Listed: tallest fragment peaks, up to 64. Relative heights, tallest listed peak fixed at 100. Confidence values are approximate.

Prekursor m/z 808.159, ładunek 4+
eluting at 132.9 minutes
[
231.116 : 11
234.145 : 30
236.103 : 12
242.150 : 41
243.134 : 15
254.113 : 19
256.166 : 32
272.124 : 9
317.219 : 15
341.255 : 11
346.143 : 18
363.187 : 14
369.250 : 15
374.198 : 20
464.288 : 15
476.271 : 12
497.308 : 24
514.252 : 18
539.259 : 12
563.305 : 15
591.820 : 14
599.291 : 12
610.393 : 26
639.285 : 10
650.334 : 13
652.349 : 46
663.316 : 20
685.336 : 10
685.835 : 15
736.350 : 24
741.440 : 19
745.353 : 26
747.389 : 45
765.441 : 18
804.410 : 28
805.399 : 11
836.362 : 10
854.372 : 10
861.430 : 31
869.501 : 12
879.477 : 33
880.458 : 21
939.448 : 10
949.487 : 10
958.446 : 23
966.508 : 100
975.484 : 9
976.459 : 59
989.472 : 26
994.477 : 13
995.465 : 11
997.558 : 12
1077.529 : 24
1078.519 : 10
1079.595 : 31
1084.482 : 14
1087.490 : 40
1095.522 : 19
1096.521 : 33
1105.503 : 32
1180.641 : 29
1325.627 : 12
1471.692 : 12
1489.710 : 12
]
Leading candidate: LAALQLMQQNASQLETPSSLEN[Deamidated]GGPSSLESK
Confidence: probable, 90%
Modifications: deamidation on N22; Bonds covered: 17 of 30; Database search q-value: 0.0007; Protein's organism: Homo sapiens; Observed mass: 3228.607 Da; Residues whose order the peaks leave open: L1-A3, N10-T16, P17-L20, S30-K31
Annotation: y10 976.459, y7 747.389, int(LQ) 242.150, y11-H2O 1087.490, y11 1105.503, b3 256.166, y9 861.430, y2 234.145, y8 804.410, b6 610.393, y15++ 745.353, b5 497.308, y15-H2O++ 736.350, y10-H2O 958.446, y7++ 374.198, int(PSS-H2O) 254.113, b7 741.440, int(PSSLE) 514.252, y5 563.305, b4 369.250, int(LE) 243.134, y3 363.187, y6 650.334, y4 476.271, y15 1489.710, y15-H2O 1471.692, b9 997.558, a4 341.255, int(PSS) 272.124

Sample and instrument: The study covers Homo sapiens and Mus musculus. The peptides come from proteins digested with trypsin. Measurements were performed with Q Exactive as the instrument.